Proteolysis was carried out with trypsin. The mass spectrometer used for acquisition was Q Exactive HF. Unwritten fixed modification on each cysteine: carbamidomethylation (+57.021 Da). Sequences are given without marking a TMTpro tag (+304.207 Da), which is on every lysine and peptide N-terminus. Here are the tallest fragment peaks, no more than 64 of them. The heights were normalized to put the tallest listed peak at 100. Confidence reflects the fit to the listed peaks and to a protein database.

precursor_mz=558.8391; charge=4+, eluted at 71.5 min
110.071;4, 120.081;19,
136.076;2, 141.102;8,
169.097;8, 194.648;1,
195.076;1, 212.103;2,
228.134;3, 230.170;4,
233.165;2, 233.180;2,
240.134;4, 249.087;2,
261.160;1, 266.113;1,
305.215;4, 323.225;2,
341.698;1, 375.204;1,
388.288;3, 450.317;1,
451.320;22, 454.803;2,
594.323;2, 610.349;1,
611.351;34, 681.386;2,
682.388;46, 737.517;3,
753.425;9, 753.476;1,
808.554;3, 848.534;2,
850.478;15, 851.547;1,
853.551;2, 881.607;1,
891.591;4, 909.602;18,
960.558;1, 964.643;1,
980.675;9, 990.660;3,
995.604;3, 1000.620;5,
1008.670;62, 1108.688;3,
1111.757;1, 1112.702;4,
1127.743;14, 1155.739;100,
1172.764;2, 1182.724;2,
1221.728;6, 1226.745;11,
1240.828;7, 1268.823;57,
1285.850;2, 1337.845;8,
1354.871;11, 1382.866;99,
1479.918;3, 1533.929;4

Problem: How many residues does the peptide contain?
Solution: Residues: 12.

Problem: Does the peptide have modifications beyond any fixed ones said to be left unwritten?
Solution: The answer is no.

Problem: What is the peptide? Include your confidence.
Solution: KATVFLNPAACK, 0.99

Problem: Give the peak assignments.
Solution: imm. F at 120.08 | int(PA-CO) at 141.10 | int(PA) at 169.10 | int(NP) at 212.10 | int(LN) at 228.13 | int(FL-CO) at 233.17 | int(PAA) at 240.13 | int(FL) at 261.16 | intact tag at 305.22 | y3^2+ at 341.70 | int(FLN) at 375.20 | y1 at 451.32 | y2-NH3 at 594.32 | y2 at 611.35 | y3 at 682.39 | b1 at 737.52 | y4 at 753.43 | b2 at 808.55 | y5 at 850.48 | a3 at 881.61 | b3-H2O at 891.59 | b3 at 909.60 | a4 at 980.68 | b4-H2O at 990.66 | b4 at 1008.67 | a5 at 1127.74 | b5 at 1155.74 | a6 at 1240.83 | b6 at 1268.82 | a7 at 1354.87 | b7 at 1382.87 | b8 at 1479.92 | b9-NH3 at 1533.93

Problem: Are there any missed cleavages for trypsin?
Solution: 1; cleavage was missed after K1.

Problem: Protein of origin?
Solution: Acylglycerol kinase, mitochondrial (Agk, D3Z9L0), residues 131 to 142 (other genes whose proteins hold it: 1).

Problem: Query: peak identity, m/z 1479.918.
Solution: m/z 1479.918 is b8: the first 8 residues (KATVFLNP), charge 1+.

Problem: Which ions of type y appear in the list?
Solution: y1, y2, y3, y4 and y5.